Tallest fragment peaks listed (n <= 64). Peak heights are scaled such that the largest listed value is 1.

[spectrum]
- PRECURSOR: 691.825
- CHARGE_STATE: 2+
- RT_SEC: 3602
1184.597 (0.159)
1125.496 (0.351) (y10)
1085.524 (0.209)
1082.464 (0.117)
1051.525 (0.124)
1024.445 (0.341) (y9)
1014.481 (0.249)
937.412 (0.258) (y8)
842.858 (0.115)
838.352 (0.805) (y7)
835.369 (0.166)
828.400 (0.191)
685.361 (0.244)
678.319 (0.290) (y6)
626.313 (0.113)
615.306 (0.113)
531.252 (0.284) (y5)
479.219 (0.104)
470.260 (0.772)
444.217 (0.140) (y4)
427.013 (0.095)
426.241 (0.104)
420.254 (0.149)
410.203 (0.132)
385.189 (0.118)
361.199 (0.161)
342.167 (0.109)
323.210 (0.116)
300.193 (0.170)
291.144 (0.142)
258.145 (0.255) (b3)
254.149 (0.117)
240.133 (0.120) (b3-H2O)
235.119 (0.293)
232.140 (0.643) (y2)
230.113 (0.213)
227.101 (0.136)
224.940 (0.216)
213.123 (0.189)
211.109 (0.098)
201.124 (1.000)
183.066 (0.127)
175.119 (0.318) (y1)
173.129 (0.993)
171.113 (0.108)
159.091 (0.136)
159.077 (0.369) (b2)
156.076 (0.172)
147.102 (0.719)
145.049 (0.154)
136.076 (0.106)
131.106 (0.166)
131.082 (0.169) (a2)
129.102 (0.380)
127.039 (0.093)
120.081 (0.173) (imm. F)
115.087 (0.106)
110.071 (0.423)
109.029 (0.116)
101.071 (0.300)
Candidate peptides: {"SAVTSVC[Carbamidomethyl]FSPDGR": "99%"}
PTMs: carbamidomethylation on C7
Intensity explained: 30%
Cleavages seen: 10 of 12
Protein's organism: Chlamydomonas reinhardtii

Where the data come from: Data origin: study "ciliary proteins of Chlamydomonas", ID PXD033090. The origin of the sample is Chlamydomonas reinhardtii. Protease for the digest: trypsin. Data were collected with HCD fragmentation on Q Exactive HF.